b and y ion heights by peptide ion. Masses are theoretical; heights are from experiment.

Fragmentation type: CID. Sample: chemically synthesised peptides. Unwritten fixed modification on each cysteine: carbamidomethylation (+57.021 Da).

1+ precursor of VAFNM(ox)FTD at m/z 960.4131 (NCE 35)
318.181 , 33 b3 | 382.161 , 16 y3 | 432.224 , 98 b4 | 529.196 , 213 y4 | 579.260 , 720 b5
643.239 , 491 y5 | 726.328 , 934 b6 | 790.308 , 999 y6 | 827.376 , 737 b7 | 861.345 , 180 y7

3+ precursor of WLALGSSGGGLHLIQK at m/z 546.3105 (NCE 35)
300.171 , 90 b2 | 371.208 , 60 b3 | 461.777 , 20 y9(2+) | 484.292 , 30 b4 | 505.293 , 40 y10(2+)
577.320 , 240 y12(2+) | 633.862 , 260 y13(2+) | 669.380 , 999 y14(2+) | 725.922 , 100 y15(2+)

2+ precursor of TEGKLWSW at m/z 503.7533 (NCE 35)
205.097 , 320 y1 | 231.098 , 310 b2 | 288.119 , 70 b3 | 292.129 , 220 y2 | 388.708 , 20 y6(2+)
401.708 , 40 b7(2+) | 416.214 , 40 b4 | 453.229 , 20 y7(2+) | 478.208 , 60 y3 | 529.298 , 40 b5
591.293 , 30 y4 | 715.377 , 220 b6 | 719.388 , 90 y5 | 776.409 , 999 y6 | 802.409 , 470 b7
905.452 , 30 y7

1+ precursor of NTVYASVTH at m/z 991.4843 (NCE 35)
315.166 , 131 b3 | 356.193 , 83 y3 | 443.225 , 547 y4 | 478.230 , 119 b4 | 514.262 , 476 y5
549.267 , 250 b5 | 636.299 , 131 b6 | 677.325 , 999 y6 | 735.367 , 274 b7 | 776.394 , 380 y7
836.415 , 642 b8 | 877.441 , 285 y8

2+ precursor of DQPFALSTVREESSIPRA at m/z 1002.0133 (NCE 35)
630.357 , 50 y6 | 759.400 , 30 y7 | 880.471 , 60 y16(2+) | 888.442 , 20 y8 | 944.500 , 999 y17(2+)
957.489 , 40 b17(2+) | 1244.659 , 10 y11 | 1373.670 , 30 b12 | 1660.818 , 20 b15